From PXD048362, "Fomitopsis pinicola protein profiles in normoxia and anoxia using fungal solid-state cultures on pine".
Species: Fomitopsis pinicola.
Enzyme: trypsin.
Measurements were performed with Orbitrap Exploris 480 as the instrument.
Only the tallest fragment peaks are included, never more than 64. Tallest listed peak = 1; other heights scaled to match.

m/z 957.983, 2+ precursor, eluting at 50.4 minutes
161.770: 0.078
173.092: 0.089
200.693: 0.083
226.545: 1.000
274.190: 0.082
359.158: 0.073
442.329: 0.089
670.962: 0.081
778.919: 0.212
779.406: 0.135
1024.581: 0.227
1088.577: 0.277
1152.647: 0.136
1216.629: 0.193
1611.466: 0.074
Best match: ATADPGSVGAPM[+15.9949]SGVVVEVR
Certainty: fairly high
Modified residues: oxidation on M12
Bond coverage: 5 of 19
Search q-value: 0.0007
Identified fragments:
161.770: 0.078 ?
173.092: 0.089 b(2)
200.693: 0.083 ?
226.545: 1.000 ?
274.190: 0.082 y(2)
359.158: 0.073 b(4)
442.329: 0.089 ?
670.962: 0.081 ?
778.919: 0.212 y(16)^2
779.406: 0.135 ?
1024.581: 0.227 y(10)-CH4SO
1088.577: 0.277 y(10)
1152.647: 0.136 y(12)-CH4SO
1216.629: 0.193 y(12)
1611.466: 0.074 ?